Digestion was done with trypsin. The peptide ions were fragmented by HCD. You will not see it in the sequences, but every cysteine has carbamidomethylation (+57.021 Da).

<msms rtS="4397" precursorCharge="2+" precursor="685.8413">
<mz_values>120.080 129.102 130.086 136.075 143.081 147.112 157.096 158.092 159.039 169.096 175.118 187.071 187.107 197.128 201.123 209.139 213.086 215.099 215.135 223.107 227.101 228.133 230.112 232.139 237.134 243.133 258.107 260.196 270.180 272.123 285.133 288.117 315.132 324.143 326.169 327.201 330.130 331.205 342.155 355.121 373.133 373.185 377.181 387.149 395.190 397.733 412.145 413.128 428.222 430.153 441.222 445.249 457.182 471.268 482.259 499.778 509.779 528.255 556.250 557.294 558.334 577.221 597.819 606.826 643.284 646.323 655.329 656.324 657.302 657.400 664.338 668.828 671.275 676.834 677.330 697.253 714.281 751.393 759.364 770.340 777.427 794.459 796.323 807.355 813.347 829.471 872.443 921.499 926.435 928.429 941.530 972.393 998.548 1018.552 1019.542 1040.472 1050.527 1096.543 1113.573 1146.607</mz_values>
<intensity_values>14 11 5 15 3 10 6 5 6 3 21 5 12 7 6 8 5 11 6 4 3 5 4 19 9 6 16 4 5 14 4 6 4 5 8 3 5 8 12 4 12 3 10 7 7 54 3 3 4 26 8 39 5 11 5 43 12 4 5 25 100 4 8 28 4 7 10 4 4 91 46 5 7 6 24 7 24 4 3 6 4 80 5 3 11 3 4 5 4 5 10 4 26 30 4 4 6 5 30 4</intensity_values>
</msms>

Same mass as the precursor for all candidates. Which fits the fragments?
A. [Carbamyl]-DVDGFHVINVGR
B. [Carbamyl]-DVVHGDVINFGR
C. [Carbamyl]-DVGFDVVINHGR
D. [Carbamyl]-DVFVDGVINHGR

Answer: A
Totals of matched b and y ions: 24 for A, 7 for B, 11 for C and 7 for D.

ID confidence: confident
Fragment annotation: 120.080: imm. F, 129.102: internal VG-CO, 157.096: internal VG, 158.092: y1-NH3, 159.039: b1, 175.118: y1, 209.139: internal HV-CO, 228.133: internal IN, 230.112: a2, 232.139: y2, 237.134: internal HV, 258.107: b2, 272.123: internal VDG, 285.133: internal FH, 327.201: internal VIN, 331.205: y3, 342.155: internal GFH, 355.121: b3-H2O, 373.133: b3, 397.733: y7 2+, 412.145: b4-H2O, 428.222: y4-NH3, 430.153: b4, 441.222: internal GFHV, 445.249: y4, 457.182: internal DGFH, 471.268: y8 2+, 499.778: y9 2+, 557.294: y10 2+, 558.334: y5, 577.221: b5, 597.819: y11-H2O 2+, 606.826: y11 2+, 657.400: y6, 676.834: precursor-H2O 2+, 677.330: precursor-NH3 2+, 714.281: b6, 777.427: y7-NH3, 794.459: y7, 813.347: b7, 926.435: b8, 941.530: y8, 998.548: y9, 1040.472: b9, 1096.543: y10-NH3, 1113.573: y10